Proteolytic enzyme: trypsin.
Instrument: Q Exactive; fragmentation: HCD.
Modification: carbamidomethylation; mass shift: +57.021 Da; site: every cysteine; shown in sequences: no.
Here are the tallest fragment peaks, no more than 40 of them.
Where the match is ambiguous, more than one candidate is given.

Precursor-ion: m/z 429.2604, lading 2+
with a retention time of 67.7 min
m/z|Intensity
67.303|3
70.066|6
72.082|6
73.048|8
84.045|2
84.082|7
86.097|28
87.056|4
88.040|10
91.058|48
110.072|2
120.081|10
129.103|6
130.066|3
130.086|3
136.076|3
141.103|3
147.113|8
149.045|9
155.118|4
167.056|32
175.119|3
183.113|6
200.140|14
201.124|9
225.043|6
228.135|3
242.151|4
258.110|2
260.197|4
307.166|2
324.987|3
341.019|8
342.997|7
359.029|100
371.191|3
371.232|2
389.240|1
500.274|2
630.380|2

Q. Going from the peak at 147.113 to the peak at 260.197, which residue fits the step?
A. gap=113.084; residue=leucine or isoleucine (L/I); residue mass=113.084

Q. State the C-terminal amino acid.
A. That is lysine (K).

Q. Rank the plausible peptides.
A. NLLQELK
Confidence in the match: very high

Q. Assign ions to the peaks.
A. y1+ (147.113); y2+ (260.197); y3+ (389.240); y5+ (630.380); b2+ (228.135); y1-H2O+ (129.103); y1-NH3+ (130.086); y3-H2O+ (371.232); y4-NH3+ (500.274); a1+ (87.056); a2+ (200.140); immonium E-H2O (84.045); immonium K-NH3 (84.082); immonium L/I (86.097)

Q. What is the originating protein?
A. Structural maintenance of chromosomes protein 4 (SMC4, Q9NTJ3), residues 992 to 998.

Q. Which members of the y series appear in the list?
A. y1, y2, y3 and y5.

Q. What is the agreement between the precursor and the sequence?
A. Calculation gives m/z 429.2582, hence an error of +5.2 ppm.

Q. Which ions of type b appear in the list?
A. b2.